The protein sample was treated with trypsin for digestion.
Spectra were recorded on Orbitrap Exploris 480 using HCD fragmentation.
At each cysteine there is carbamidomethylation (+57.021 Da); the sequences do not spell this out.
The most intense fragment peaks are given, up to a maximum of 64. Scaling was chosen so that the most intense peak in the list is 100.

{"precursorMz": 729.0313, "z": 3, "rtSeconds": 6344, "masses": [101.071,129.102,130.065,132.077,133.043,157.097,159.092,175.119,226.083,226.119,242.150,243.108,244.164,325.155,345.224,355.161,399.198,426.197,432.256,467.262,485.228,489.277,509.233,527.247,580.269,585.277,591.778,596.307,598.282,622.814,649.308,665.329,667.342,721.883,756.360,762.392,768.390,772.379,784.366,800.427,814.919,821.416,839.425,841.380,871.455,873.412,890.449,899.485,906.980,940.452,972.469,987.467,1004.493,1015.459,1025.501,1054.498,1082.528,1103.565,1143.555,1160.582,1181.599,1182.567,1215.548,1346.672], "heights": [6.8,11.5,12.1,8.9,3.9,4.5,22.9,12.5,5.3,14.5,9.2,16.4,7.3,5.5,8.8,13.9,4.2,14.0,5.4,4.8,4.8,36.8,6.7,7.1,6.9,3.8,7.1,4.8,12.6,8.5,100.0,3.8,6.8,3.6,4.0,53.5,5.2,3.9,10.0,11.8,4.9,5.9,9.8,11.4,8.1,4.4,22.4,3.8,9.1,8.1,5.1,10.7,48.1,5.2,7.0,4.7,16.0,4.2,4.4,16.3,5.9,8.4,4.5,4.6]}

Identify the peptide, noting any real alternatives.
1. AGIPQEATAWGVNQLCGSGLR - 99%

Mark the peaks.
  649.31 y6
  762.39 y7
  1004.49 y9
  489.28 y5
  159.09 imm. W
  890.45 y8
  243.11 internal NQ
  1160.58 y11
  1082.53 b11
  226.12 internal PQ
  426.20 internal PQEA
  355.16 internal PQE
  598.28 internal PQEATA
  175.12 y1
  129.10 internal GV-CO
  987.47 y9-NH3
  839.43 b9
  242.15 b3
  345.22 y3
  527.25 internal PQEAT
  1025.50 b10
  101.07 a2
  667.34 b7
  821.42 b9-H2O
  1181.60 b12
  325.16 y6^2
  432.26 y4
  768.39 b8
  972.47 y18^2
  467.26 b5
  596.31 b6
  1346.67 y12
  157.10 internal GV
  1143.56 y11-NH3
  399.20 internal GVNQ
  1103.57 y10
  133.04 imm. C(cam)
  665.33 y12-NH3^2

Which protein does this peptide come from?
Beta-ketothiolase (phaA, Q1MAD4, Rhizobium johnstonii), residues 75 to 95 (shared; other genes: 8).

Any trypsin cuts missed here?
Missed sites: 0.